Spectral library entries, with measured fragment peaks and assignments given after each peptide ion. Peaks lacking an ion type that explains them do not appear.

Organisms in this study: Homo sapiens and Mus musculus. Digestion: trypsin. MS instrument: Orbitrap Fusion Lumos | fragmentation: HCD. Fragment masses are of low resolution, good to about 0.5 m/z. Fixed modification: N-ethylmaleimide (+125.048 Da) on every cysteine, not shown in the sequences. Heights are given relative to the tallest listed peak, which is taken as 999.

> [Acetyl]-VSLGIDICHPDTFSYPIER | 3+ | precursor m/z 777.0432
175.13; 58 y1 | 201.10; 290 a2 | 211.09; 592 b2-H2O |
229.17; 438 b2 | 324.19; 202 b3-H2O | 399.20; 254 b4 |
514.40; 82 y4 | 677.31; 47 y5 | 681.21; 126 y11^2 |
764.36; 156 y6 | 795.47; 112 y12^2 | 909.83; 457 y14^2 |
966.07; 218 y15^2 | 985.42; 106 y16-H2O^2 | 994.71; 703 y16^2 |
1012.63; 215 y8 | 1051.28; 489 y17^2 | 1094.79; 248 y18^2 |
1127.46; 72 y9 | 1224.68; 999 y10 | 1225.64; 332 y10 isotope |
1361.63; 181 y11 | 1362.58; 51 y11 isotope | 1418.73; 40 b12 |
1589.83; 148 y12 | 1590.77; 58 y12 isotope
Confidence in the match: probable